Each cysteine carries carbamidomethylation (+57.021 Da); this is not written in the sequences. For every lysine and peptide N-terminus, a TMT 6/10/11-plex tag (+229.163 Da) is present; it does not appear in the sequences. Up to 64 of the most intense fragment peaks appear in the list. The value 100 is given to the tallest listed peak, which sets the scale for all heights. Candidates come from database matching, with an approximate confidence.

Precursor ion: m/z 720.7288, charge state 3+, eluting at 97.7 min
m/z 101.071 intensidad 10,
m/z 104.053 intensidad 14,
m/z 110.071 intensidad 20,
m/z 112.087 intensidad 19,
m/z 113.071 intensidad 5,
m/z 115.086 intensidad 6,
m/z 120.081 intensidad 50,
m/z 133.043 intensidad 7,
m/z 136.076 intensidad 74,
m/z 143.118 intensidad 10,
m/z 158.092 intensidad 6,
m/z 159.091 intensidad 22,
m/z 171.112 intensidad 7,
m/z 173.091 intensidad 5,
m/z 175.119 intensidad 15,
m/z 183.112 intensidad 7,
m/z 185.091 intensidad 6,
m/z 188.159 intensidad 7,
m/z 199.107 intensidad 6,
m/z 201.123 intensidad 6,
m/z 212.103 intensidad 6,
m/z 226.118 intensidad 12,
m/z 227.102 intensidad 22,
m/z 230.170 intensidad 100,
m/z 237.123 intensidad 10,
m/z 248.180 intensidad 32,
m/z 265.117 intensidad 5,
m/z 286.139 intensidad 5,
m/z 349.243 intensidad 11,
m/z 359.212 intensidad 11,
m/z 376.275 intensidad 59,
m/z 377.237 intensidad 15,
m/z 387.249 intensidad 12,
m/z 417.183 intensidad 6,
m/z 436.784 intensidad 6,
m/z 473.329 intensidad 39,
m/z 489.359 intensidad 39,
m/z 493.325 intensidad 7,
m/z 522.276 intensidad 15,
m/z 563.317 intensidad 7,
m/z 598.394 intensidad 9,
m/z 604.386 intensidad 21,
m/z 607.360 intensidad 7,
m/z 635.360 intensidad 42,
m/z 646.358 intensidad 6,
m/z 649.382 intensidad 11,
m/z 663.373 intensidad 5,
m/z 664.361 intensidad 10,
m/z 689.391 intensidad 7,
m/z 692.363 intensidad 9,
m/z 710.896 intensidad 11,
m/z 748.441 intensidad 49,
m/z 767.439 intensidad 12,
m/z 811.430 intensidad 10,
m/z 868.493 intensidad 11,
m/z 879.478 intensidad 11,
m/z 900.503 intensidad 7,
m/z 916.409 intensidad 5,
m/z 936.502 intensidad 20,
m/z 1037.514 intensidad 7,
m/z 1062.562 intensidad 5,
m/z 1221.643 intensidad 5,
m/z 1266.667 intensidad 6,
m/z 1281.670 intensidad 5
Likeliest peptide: EYLIMGLDGATYDLK (99%)
Modifications: only the fixed ones
Mass error: +2.6 ppm
Explained intensity: 50%
Backbone bonds with an ion: 12 of 14
Residues the ladder does not order: L7-G9
Assigned peaks:
104.053 imm M
136.076 imm Y
230.170 intact tag
286.139 internal-GLD
359.212 b1
376.275 y1
489.359 y2
522.276 b2
604.386 y3
607.360 a3
635.360 b3
748.441 b4
767.439 y4
811.430 y13-17^2
868.493 y5
879.478 b5
936.502 b6
1221.643 b9

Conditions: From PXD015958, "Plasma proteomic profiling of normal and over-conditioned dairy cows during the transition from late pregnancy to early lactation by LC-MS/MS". The sample originates from Bos taurus. Experimental condition: strain: Holstein; material: blood plasma. The peptides come from proteins digested with trypsin. Measured on Q Exactive Plus.